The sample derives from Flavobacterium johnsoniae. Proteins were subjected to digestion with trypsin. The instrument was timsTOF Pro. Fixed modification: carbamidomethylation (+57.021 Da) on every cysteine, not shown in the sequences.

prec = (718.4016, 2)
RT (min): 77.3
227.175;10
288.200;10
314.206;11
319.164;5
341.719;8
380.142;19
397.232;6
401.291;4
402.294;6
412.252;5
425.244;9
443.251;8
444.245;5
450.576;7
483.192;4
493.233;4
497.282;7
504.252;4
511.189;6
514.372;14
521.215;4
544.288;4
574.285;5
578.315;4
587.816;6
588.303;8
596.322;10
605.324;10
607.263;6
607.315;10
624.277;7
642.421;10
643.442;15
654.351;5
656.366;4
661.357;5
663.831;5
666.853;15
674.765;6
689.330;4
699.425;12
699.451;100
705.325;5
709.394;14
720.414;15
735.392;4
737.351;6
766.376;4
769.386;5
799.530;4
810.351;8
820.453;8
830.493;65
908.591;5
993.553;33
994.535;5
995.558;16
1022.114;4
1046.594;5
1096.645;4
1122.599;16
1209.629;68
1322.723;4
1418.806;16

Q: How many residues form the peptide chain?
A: 12 amino acid residues.

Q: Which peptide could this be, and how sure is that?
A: {"LLSEYMGQLLLR": "99%"}

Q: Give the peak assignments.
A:
b2	227.175
y2	288.200
b3	314.206
y6-NH3++	341.719
int SEY	380.142
y3	401.291
b4-H2O	425.244
b4	443.251
int LSEY	493.233
y8++	497.282
int SEYM	511.189
y4	514.372
b5-H2O	588.303
y10-H2O++	596.322
y10++	605.324
y5	642.421
y6	699.451
p-H2O++	709.394
b6	737.351
y7	830.493
y8	993.553
y9	1122.599
y10	1209.629
y11	1322.723

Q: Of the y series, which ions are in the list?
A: y2, y3, y4, y5, y6, y7, y8, y9, y10 and y11.

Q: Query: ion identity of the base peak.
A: The identity of the m/z 699.451 peak is y6: the last 6 residues (GQLLLR), charge 1+.

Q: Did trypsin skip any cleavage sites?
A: No site was missed.